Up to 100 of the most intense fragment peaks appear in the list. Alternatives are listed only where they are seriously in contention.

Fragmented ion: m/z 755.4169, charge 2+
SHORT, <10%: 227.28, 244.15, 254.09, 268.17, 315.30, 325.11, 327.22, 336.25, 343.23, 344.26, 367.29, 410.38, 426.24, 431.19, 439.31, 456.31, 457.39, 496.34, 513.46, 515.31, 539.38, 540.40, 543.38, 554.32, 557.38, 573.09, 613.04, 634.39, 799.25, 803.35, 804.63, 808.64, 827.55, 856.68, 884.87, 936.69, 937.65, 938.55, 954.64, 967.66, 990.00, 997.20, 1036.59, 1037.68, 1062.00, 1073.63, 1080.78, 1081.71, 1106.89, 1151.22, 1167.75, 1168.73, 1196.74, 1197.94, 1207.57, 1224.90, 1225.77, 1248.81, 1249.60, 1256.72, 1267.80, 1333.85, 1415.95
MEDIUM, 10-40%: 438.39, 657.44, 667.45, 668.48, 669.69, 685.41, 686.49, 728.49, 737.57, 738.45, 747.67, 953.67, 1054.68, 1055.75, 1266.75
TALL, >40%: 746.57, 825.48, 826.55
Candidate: ATLGLTQPANIDAPK
Conf.: firm, 99%
PTMs: none; Chemical formula: C66H112N18O22; Precursor mass error: -0.4 ppm; Matched intensity: 72%; Backbone bonds with an ion: 11 of 14; Order taken from the database: A1-T2, D12-A13, P14-K15
Labelled peaks:
825.48,y8
746.57,prec-H2O++
826.55,y8 M+1
1054.68,y10
667.45,b7-H2O
685.41,b7
669.69,y13++
953.67,y9
1055.75,y10 M+1
728.49,y7
686.49,b7 M+1
657.44,y6
438.39,b5-H2O
1266.75,b13
613.04,y12++
456.31,b5
539.38,b6-H2O
1267.80,b13 M+1
543.38,y5
954.64,y9 M+1
1037.68,y10-NH3
557.38,b6
1080.78,b11
967.66,b10
457.39,b5 M+1
1248.81,b13-H2O
343.23,b4
1036.59,y10-H2O
244.15,y2
268.17,b3-H2O
439.31,b5-H2O M+1

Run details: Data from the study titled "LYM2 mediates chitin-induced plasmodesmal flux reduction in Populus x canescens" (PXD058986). Taxon: Populus tremula x Populus alba. Proteolytic enzyme: trypsin. What were the spectra measured on? LTQ Orbitrap Velos. The fragment scans are low resolution (about ±0.5 m/z).